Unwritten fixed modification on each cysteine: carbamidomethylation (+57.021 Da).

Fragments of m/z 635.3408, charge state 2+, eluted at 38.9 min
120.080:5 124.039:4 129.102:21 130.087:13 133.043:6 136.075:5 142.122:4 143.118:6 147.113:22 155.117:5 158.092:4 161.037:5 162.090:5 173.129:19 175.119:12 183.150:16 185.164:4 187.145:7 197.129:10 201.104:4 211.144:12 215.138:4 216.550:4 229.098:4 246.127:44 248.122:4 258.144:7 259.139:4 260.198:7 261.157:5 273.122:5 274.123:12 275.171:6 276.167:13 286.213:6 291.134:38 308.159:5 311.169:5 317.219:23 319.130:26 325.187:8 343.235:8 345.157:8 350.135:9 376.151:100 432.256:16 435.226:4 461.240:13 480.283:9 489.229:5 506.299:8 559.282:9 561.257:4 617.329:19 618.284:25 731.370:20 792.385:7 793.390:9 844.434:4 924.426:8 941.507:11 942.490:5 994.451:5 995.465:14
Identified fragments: 147.11 is y(1), 275.17 is y(2), 561.26 is y(5), 618.28 is y(6), 731.37 is y(7), 941.51 is y(9), 215.14 is b(2), 129.10 is y(1)-H2O, 130.09 is y(1)-NH3, 258.14 is y(2)-NH3, 197.13 is b(2)-H2O, 311.17 is b(3)-H2O, 187.15 is a(2)
Potential peptides: {"ITNPIIGGNDQK": "99%"}
Elemental formula: C54H92N16O19
Mass error: -4.3 ppm
Backbone bonds with an ion: 7 of 11
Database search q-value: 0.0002
Source protein: Phage protein (PMI0510, B4EV43)
Neutral mass: 1268.667 Da

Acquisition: Species listed for the study: Candida albicans and Proteus mirabilis HI4320. The sample was digested using trypsin. What were the spectra measured on? Q Exactive HF.